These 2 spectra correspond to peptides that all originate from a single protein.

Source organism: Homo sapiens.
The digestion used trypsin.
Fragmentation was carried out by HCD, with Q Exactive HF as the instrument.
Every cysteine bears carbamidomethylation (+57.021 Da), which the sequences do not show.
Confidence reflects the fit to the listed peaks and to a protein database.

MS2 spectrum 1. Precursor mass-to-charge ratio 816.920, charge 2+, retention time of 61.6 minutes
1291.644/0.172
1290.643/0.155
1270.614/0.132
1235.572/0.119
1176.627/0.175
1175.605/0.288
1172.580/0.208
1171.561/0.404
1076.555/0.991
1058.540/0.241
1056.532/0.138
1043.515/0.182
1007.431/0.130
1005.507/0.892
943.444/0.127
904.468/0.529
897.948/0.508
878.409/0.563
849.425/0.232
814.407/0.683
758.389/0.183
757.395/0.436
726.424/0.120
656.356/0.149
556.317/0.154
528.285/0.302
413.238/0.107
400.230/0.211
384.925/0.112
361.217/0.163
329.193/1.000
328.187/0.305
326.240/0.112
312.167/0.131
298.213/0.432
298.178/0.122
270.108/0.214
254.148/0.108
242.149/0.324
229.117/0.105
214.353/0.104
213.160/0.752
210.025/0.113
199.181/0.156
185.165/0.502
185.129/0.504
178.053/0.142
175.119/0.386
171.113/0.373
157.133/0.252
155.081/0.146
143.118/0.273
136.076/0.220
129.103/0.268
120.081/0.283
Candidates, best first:
  GLATDVATFTQGAAPGR, 99%
Labelled peaks:
1291.644/0.172 y13 M+1
1290.643/0.155 y13
1270.614/0.132 ?
1235.572/0.119 ?
1176.627/0.175 ?
1175.605/0.288 y12
1172.580/0.208 ?
1171.561/0.404 ?
1076.555/0.991 y11
1058.540/0.241 y11-H2O
1056.532/0.138 ?
1043.515/0.182 ?
1007.431/0.130 ?
1005.507/0.892 y10
943.444/0.127 ?
904.468/0.529 y9
897.948/0.508 ?
878.409/0.563 ?
849.425/0.232 ?
814.407/0.683 ?
758.389/0.183 ?
757.395/0.436 y8
726.424/0.120 ?
656.356/0.149 y7
556.317/0.154 ?
528.285/0.302 y6
413.238/0.107 ?
400.230/0.211 y4
384.925/0.112 ?
361.217/0.163 ?
329.193/1.000 y3
328.187/0.305 ?
326.240/0.112 ?
312.167/0.131 y3-NH3
298.213/0.432 ?
298.178/0.122 ?
270.108/0.214 ?
254.148/0.108 ?
242.149/0.324 b3
229.117/0.105 ?
214.353/0.104 ?
213.160/0.752 ?
210.025/0.113 ?
199.181/0.156 ?
185.165/0.502 ?
185.129/0.504 LA internal
178.053/0.142 ?
175.119/0.386 y1
171.113/0.373 b2
157.133/0.252 LA-CO internal
155.081/0.146 PG internal
143.118/0.273 a2
136.076/0.220 ?
129.103/0.268 ?
120.081/0.283 Imm-F

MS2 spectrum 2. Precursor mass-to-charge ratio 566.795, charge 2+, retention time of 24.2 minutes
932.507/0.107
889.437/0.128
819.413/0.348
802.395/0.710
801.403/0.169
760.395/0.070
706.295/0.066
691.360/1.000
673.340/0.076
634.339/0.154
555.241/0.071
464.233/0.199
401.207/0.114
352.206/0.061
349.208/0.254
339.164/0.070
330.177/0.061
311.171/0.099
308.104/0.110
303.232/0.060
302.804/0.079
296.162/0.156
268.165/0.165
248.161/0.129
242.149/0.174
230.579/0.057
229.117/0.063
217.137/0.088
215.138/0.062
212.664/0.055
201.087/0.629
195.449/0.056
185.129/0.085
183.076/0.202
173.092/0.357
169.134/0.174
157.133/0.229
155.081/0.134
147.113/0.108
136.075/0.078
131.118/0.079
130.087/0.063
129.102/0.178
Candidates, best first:
  EAIQGGLDTTK, 99%
Labelled peaks:
932.507/0.107 y9
889.437/0.128 ?
819.413/0.348 y8
802.395/0.710 y8-NH3
801.403/0.169 y8-H2O
760.395/0.070 ?
706.295/0.066 ?
691.360/1.000 y7
673.340/0.076 ?
634.339/0.154 y6
555.241/0.071 ?
464.233/0.199 y4
401.207/0.114 y8-H2O++
352.206/0.061 ?
349.208/0.254 y3
339.164/0.070 ?
330.177/0.061 ?
311.171/0.099 ?
308.104/0.110 ?
303.232/0.060 ?
302.804/0.079 ?
296.162/0.156 b3-H2O
268.165/0.165 ?
248.161/0.129 y2
242.149/0.174 IQ internal
230.579/0.057 ?
229.117/0.063 LD internal
217.137/0.088 ?
215.138/0.062 ?
212.664/0.055 ?
201.087/0.629 b2
195.449/0.056 ?
185.129/0.085 AI internal
183.076/0.202 b2-H2O
173.092/0.357 a2
169.134/0.174 ?
157.133/0.229 AI-CO internal
155.081/0.134 ?
147.113/0.108 y1
136.075/0.078 ?
131.118/0.079 ?
130.087/0.063 y1-NH3
129.102/0.178 y1-H2O

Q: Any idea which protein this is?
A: Perilipin-4 (PLIN4, Q96Q06).

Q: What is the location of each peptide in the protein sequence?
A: EAIQGGLDTTK (383-393), GLATDVATFTQGAAPGR (1115-1131).

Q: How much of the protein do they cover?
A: Coverage = 28/1371 residues = 2%.